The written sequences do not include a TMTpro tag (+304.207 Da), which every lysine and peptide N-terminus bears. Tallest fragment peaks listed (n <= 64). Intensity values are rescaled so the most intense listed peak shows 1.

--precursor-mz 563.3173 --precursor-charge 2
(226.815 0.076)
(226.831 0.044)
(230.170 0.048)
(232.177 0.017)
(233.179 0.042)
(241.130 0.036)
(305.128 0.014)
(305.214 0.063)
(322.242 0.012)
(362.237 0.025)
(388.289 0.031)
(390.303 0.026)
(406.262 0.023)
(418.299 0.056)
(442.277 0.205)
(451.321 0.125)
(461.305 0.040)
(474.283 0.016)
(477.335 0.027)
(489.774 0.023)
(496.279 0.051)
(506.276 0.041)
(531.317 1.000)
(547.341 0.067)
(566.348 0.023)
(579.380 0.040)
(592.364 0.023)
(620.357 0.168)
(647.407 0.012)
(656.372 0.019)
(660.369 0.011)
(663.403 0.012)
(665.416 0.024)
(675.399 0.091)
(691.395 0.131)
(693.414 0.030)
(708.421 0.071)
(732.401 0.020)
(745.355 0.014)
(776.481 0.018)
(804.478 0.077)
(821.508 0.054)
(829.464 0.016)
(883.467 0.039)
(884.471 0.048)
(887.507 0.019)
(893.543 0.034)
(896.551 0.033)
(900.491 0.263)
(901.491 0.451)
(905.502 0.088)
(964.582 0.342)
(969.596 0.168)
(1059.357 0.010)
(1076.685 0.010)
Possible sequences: {"TVDALM[Oxidation]R": "90%"}
Mods: oxidation on M6 | Neutral mass: 1124.620 Da | Residues whose order the peaks leave open: V2-D3, M6-R7
Fragment ions: 506.276 (y4) | 406.262 (b1) | 620.357 (b3) | 691.395 (b4) | 804.478 (b5) | 305.128 (y2-NH3) | 442.277 (y4-CH4SO) | 656.372 (y6-CH4SO) | 477.335 (a2) | 592.364 (a3) | 663.403 (a4) | 776.481 (a5) | 531.317 (p-CH4SO^2) | 305.214 (intact tag)

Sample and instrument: The protein sample was treated with trypsin for digestion. The measurements were made on Orbitrap Fusion Lumos.